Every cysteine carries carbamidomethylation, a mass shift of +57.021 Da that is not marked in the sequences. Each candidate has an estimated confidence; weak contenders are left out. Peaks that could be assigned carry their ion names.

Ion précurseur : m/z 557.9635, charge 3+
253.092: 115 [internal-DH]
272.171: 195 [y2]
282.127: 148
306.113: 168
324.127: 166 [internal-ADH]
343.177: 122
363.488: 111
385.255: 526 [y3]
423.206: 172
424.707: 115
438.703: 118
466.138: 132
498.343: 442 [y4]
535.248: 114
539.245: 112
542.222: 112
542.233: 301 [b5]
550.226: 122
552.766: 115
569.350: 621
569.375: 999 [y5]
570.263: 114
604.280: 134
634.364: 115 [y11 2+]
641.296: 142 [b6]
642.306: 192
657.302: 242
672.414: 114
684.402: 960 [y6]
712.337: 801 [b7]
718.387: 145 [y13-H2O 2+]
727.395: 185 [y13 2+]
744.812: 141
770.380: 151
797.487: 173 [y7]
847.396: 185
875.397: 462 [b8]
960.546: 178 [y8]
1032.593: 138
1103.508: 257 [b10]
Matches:
1. AFADHVAYLDALLRP | very strong
Molecular formula: C78H118N20O21
Monoisotopic mass: 1670.8780 Da
Matched intensity: 63%
Backbone bonds with an ion: 11 of 14
Source protein: MarR/EmrR family transcriptional regulator (CCNA_00924, A0A0H3C5Y3)
Species: Caulobacter vibrioides
Neutral mass: 1670.869 Da
Residues the ladder does not order: A1-F2, A3-D4, R14-P15

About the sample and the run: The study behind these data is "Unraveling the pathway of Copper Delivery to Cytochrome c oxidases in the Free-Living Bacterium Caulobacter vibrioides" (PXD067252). This one is from Caulobacter vibrioides NA1000. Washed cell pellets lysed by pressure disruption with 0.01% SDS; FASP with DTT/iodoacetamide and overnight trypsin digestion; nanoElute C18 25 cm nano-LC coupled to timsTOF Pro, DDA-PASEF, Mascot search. The sample was digested using trypsin. Spectrometer: timsTOF Pro.